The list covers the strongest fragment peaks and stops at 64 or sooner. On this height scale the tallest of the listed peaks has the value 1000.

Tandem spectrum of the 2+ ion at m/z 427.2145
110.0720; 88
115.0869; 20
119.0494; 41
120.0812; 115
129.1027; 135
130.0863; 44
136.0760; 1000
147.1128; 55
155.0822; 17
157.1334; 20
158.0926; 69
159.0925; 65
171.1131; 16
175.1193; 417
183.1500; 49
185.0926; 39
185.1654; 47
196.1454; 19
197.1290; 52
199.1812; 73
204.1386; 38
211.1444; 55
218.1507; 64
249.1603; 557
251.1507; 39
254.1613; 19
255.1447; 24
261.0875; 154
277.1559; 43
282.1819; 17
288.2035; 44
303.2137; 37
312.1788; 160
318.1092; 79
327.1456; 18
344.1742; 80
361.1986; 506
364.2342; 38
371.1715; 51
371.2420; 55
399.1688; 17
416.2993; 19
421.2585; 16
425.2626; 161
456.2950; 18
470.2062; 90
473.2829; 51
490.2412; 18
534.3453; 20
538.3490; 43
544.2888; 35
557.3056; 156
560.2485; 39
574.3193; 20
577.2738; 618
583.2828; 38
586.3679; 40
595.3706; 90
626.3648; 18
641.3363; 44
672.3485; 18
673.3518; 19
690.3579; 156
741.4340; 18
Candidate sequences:
  YLSEWR (0.98)
Modified residues: none; Chemical formula: C40H56N10O11; Precursor mass error: +1.7 ppm; Matched intensity: 58%; Bond coverage: 5 of 5
Interpreted peaks: 175.1193 -> y1 +R, 361.1986 -> y2 +W, 490.2412 -> y3 +E, 577.2738 -> y4 +S, 690.3579 -> y5 +L, 277.1559 -> b2 +YL, 158.0926 -> y1-NH3, 344.1742 -> y2-NH3, 560.2485 -> y4-NH3, 672.3485 -> y5-H2O, 249.1603 -> a2, 136.0760 -> immonium Y, 159.0925 -> immonium W

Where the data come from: The sample was prepared from Homo sapiens. The protease here was trypsin. The technique used to fragment the peptides was HCD.